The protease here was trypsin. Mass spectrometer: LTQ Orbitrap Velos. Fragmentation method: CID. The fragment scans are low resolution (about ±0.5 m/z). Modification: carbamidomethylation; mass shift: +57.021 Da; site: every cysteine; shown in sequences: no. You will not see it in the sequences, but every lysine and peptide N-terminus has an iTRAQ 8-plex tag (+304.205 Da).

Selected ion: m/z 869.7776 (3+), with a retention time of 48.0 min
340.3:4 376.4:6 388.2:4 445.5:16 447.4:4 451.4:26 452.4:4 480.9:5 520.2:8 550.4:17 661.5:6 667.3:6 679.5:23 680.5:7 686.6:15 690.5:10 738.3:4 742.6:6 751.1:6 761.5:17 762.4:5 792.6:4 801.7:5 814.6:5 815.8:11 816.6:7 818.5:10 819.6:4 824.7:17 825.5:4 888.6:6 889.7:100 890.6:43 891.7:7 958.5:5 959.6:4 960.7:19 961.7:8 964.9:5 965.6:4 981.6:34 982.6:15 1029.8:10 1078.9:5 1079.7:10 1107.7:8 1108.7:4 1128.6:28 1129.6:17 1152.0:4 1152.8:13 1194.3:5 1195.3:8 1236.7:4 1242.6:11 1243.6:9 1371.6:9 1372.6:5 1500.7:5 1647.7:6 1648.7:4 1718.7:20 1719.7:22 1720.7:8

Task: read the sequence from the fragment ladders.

The neutral mass is 2606.311 Da for the 3+ precursor at m/z 869.7776.

Series: y; read from: C-terminus; start: water plus a proton (19.018):
y1 451.4: +432.4 = K(+304.21)
y2 550.4: +99.0 = V
y3 679.5: +129.1 = E
y4 792.6: +113.1 = L/I
y5 889.7: +97.1 = P
y6 960.7: +71.0 = A
y7 1107.7: +147.0 = maybe F, or M(+15.99)
y8 1236.7: +129.0 = E
Spacing between the final y ion and MH+: 1370.6 = a stretch of undetermined residues

Series: b; read from: N-terminus; start: a proton (1.007):
b1 376.4: +375.4 = A with the terminal +304.21
b2 447.4: +71.0 = A
b4 690.5: +243.1 = possibly D + Q, or E + N, or G + W, or R + S (order not shown)
b5 761.5: +71.0 = A
b6 818.5: +57.0 = G
b7 981.6: +163.1 = Y
b8 1128.6: +147.0 = F
b9 1242.6: +114.0 = N
b10 1371.6: +129.0 = E
b11 1500.7: +129.1 = E
b12 1647.7: +147.0 = maybe F, or M(+15.99)
b13 1718.7: +71.0 = A

Sequence with mass gaps: AA[243.1]AGYFNEE[147.0]APLEVK. L is written for L/I.

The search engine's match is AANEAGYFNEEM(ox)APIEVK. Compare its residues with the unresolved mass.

The gap of 243.1 is NE, calculated 243.086.
The gap of 147.0 is M(ox), calculated 147.035.
Its calculated mass is 2606.315 Da, and the precursor gives 2606.311.

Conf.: confident
Fragment assignments: 451.4 y1 +K; 550.4 y2 +V; 679.5 y3 +E; 340.3 y3(2+); 792.6 y4 +I; 889.7 y5 +P; 445.5 y5(2+); 960.7 y6 +A; 480.9 y6(2+); 1107.7 y7 +M(ox); 1236.7 y8 +E; 376.4 b1 +A; 447.4 b2 +A; 690.5 b4 +NE; 761.5 b5 +A; 818.5 b6 +G; 981.6 b7 +Y; 1128.6 b8 +F; 1242.6 b9 +N; 1371.6 b10 +E; 686.6 b10(2+); 1500.7 b11 +E; 751.1 b11(2+); 1647.7 b12 +M(ox); 824.7 b12(2+); 1718.7 b13 +A; 1029.8 b16(2+) +PIE; 661.5 y3-H2O; 452.4 y1 M+1; 680.5 y3 M+1; 762.4 b5 M+1; 819.6 b6 M+1; 890.6 y5 M+1; 961.7 y6 M+1; 982.6 b7 M+1; 1108.7 y7 M+1; 1129.6 b8 M+1; 1243.6 b9 M+1; 1372.6 b10 M+1; 1648.7 b12 M+1; 1719.7 b13 M+1